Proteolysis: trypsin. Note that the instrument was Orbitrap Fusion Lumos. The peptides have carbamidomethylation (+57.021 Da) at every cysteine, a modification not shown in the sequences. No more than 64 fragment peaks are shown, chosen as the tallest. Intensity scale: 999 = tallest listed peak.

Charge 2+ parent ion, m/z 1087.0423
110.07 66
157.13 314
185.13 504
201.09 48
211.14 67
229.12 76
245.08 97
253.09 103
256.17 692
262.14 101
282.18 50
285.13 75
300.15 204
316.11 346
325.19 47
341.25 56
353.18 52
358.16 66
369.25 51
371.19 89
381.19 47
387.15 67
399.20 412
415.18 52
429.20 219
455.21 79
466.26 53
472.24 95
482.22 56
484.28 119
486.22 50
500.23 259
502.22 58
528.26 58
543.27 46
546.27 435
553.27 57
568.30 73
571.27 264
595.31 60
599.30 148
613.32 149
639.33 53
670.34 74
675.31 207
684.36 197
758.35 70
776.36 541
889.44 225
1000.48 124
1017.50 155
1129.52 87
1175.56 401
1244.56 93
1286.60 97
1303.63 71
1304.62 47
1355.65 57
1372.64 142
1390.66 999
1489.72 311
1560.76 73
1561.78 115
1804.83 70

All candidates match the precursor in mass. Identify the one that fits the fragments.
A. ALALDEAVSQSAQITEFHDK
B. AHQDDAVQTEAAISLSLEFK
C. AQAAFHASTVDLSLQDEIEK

ALALDEAVSQSAQITEFHDK, choice A.

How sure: 99%
Fragment ions: 110.07: Imm-H; 157.13: a2; 185.13: b2; 201.09: internal EA; 229.12: internal LD; 245.08: internal DE; 253.09: internal HD; 256.17: b3; 262.14: y2; 285.13: internal FH; 300.15: internal ALD; 316.11: internal DEA; 341.25: a4; 358.16: internal LDE; 369.25: b4; 381.19: y3-H2O; 399.20: y3; 415.18: internal DEAV; 429.20: internal ALDE; 466.26: b5-H2O; 472.24: internal QITE; 484.28: b5; 528.26: y4-H2O; 546.27: y4; 595.31: b6-H2O; 613.32: b6; 675.31: y5; 684.36: b7; 758.35: y6-H2O; 776.36: y6; 889.44: y7; 1000.48: y8-NH3; 1017.50: y8; 1175.56: y10; 1286.60: y11-NH3; 1303.63: y11; 1372.64: y12-H2O; 1390.66: y12; 1489.72: y13; 1560.76: y14; 1561.78: y14+i; 1804.83: y16